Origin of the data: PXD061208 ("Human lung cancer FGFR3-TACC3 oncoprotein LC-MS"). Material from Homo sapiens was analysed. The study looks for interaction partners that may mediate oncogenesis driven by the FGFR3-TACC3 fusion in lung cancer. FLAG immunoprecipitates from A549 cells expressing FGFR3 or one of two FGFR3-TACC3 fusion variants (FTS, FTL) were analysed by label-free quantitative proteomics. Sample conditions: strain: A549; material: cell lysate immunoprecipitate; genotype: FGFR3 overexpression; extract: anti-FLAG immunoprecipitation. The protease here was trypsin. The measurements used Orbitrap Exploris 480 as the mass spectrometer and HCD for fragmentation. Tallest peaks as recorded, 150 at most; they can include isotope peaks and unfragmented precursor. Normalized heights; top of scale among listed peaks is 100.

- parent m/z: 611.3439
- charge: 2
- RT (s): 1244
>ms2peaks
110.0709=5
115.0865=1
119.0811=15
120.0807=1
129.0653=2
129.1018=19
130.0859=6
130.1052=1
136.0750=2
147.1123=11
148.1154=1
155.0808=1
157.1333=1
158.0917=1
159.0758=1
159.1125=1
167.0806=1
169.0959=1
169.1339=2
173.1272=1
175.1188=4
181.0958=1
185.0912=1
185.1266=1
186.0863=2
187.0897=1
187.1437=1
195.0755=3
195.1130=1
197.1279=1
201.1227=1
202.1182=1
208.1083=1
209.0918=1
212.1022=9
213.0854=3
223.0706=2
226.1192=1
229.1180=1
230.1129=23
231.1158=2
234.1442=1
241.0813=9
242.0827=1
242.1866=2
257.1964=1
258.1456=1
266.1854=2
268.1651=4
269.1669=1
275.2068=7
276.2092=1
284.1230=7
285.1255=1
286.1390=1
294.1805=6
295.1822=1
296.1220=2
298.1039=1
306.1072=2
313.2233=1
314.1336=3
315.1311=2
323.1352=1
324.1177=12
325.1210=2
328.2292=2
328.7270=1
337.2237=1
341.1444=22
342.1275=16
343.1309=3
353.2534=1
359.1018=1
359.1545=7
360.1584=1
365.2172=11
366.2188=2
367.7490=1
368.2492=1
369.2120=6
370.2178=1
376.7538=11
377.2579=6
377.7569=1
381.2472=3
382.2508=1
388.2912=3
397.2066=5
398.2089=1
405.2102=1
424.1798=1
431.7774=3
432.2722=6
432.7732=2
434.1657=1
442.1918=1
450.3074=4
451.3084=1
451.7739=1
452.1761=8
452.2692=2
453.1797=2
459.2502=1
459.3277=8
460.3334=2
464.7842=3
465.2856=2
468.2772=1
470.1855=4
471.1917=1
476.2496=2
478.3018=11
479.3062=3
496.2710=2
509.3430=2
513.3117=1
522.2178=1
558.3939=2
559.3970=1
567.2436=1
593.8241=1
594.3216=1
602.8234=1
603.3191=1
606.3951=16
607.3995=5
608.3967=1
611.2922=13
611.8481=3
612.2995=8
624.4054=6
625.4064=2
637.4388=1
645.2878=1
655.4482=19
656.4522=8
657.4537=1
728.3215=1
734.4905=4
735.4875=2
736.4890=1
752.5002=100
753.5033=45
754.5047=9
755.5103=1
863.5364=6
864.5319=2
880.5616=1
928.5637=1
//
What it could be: {"(pyro)-EETQPPVALKK": 0.70, "something unlisted": 0.30}
Explained peaks:
- 129.10: y1-18
- 130.09: y1-17
- 130.11: y1-18 13C
- 147.11: y1
- 148.12: y1 13C
- 157.13: int. AL-28
- 169.13: int. PV-28
- 185.13: int. AL
- 195.11: int. PP
- 197.13: int. PV
- 202.12: int. TQ-28
- 212.10: int. TQ-18
- 213.09: a2
- 223.07: b2-18
- 226.12: int. QP
- 230.11: int. TQ
- 231.12: int. TQ 13C
- 241.08: b2
- 242.08: b2 13C
- 242.19: int. LK
- 257.20: y2-18
- 268.17: int. PVA
- 269.17: int. PVA 13C
- 275.21: y2
- 276.21: y2 13C
- 294.18: int. PPV
- 295.18: int. PPV 13C
- 313.22: int. ALK
- 314.13: a3
- 324.12: b3-18
- 325.12: b3-18 13C
- 328.23: y6(2+)
- 341.14: int. ETQ-18
- 342.13: b3
- 343.13: b3 13C
- 359.15: int. ETQ
- 360.16: int. ETQ 13C
- 365.22: int. PPVA
- 366.22: int. PPVA 13C
- 376.75: y7(2+)
- 377.26: y7(2+) 13C
- 377.76: y7(2+) 13C2
- 381.25: int. PVAL
- 382.25: int. PVAL 13C
- 388.29: y3
- 432.27: y8-17(2+)
- 432.77: y8-17(2+) 13C
- 442.19: a4
- 452.18: b4-18
- 453.18: b4-18 13C
- 459.33: y4
- 460.33: y4 13C
- 470.19: b4
- 471.19: b4 13C
- 478.30: int. PPVAL
- 479.31: int. PPVAL 13C
- 509.34: int. PVALK
- 558.39: y5
- 559.40: y5 13C
- 567.24: b5
- 606.40: int. PPVALK
- 607.40: int. PPVALK 13C
- 655.45: y6
- 656.45: y6 13C
- 657.45: y6 13C2
- 752.50: y7
- 753.50: y7 13C
- 754.50: y7 13C2
- 755.51: y7 13C3
- 863.54: y8-17
- 864.53: y8-17 13C
- 880.56: y8